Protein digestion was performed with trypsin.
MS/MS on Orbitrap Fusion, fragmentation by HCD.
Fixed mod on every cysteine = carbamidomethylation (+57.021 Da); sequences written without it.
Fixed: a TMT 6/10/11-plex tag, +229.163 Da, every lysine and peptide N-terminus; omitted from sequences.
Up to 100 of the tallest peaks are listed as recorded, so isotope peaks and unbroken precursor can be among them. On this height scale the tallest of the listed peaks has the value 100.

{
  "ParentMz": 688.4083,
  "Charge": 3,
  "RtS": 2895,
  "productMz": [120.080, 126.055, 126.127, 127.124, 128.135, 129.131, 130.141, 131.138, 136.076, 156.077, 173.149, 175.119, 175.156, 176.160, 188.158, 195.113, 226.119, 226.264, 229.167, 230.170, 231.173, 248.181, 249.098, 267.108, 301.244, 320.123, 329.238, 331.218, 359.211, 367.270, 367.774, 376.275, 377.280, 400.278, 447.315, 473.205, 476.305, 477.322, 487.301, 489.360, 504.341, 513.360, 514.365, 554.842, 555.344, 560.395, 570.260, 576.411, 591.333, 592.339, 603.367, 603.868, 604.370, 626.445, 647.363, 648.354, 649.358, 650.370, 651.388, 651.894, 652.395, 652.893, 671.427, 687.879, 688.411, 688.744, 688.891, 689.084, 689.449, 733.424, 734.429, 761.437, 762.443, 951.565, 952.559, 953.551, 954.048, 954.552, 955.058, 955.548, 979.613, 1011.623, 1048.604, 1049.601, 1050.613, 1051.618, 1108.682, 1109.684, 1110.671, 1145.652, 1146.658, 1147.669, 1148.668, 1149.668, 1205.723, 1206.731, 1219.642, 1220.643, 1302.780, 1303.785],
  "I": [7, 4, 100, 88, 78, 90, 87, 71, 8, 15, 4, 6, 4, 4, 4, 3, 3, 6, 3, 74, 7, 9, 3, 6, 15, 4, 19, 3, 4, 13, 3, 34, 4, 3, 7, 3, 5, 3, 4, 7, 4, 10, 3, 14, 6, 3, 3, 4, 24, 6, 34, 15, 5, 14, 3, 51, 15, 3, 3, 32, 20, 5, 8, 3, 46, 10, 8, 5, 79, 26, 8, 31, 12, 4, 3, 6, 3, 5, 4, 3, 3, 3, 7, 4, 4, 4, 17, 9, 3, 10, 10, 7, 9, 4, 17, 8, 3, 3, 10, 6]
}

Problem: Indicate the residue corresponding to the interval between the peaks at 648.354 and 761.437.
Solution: The difference is 113.083, which corresponds to leucine or isoleucine (L/I), residue mass 113.084.

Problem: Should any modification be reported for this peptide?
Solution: No modifications to list.

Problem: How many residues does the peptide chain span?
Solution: Its length is 12 residues.

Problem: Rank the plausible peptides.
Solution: VFDGIPPPYDKK
Match confidence: confident

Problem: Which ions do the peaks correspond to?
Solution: 126.127 -> tag reporter | 129.131 -> tag reporter | 127.124 -> tag reporter | 130.141 -> tag reporter | 128.135 -> tag reporter | 230.170 -> cleaved tag | 131.138 -> tag reporter | 648.354 -> b(4) | 688.411 -> parent 3+ | 376.275 -> y(1) | 603.367 -> y(6) 2+ | 651.894 -> y(7) 2+ | 761.437 -> b(5) | 591.333 -> b(3) | 652.395 -> y(7) 2+ M+1 | 329.238 -> b(1) | 1108.682 -> y(5) | 1205.723 -> y(6) | 603.868 -> y(6) 2+ M+1 | 649.358 -> b(4) M+1 | 301.244 -> a(1) | 554.842 -> y(5) 2+ | 367.270 -> y(2) 2+ | 762.443 -> b(5) M+1 | 688.744 -> parent 3+ M+1 | 1302.780 -> y(7) | 1109.684 -> y(5) M+1 | 1206.731 -> y(6) M+1 | 136.076 -> imm Y | 231.173 -> cleaved tag M+1 | 120.080 -> imm F | 555.344 -> y(5) 2+ M+1 | 592.339 -> b(3) M+1 | 1303.785 -> y(7) M+1 | 604.370 -> y(6) 2+ M+2 | 476.305 -> b(2) | 652.893 -> y(7) 2+ M+2 | 689.084 -> parent 3+ M+2 | 320.123 -> internal FDG | 377.280 -> y(1) M+1 | 473.205 -> internal PPYD | 1011.623 -> y(4) | 367.774 -> y(2) 2+ M+1 | 195.113 -> internal PP

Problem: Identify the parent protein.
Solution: Large ribosomal subunit protein uL13 (RPL13A, P40429), residues 104 to 115 (other genes whose proteins hold it: 1).

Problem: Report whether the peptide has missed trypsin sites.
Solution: 1, namely after K11.